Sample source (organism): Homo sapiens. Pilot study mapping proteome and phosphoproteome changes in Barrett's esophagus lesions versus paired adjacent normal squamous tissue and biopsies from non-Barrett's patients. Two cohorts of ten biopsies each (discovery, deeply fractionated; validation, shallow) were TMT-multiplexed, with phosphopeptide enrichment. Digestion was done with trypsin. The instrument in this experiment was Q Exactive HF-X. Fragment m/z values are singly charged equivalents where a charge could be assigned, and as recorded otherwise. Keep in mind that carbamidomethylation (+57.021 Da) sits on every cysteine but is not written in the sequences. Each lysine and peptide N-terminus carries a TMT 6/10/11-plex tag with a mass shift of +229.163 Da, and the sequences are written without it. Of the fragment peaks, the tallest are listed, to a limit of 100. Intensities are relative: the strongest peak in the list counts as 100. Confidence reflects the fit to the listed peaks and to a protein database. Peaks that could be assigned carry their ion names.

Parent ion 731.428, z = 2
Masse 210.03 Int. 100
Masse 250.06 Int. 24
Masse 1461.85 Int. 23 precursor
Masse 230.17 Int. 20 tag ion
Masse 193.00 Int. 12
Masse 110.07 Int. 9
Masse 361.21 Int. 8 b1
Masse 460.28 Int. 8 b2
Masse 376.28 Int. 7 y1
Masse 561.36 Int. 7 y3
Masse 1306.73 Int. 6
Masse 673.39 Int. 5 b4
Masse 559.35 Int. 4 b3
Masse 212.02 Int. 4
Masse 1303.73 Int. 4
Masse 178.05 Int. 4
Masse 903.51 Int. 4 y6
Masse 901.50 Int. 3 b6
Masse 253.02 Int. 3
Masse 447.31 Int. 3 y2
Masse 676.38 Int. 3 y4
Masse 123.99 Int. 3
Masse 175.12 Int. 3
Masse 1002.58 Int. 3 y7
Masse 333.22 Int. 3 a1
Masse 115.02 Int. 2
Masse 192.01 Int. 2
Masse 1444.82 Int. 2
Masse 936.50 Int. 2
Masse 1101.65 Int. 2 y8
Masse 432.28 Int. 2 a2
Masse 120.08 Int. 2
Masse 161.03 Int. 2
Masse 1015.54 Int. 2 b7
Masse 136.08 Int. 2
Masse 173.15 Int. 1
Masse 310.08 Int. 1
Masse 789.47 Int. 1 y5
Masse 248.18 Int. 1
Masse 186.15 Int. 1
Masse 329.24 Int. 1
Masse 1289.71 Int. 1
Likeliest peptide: MVVNIDNAK
Certainty: firm, 99%
Other candidates: none in contention
PTMs: only the fixed ones; Molecular formula: C58[13C]8H114N14[15N]2O18S; Intensity explained: 36%; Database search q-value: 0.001; Organism: Homo sapiens; Residues the ladder does not order: none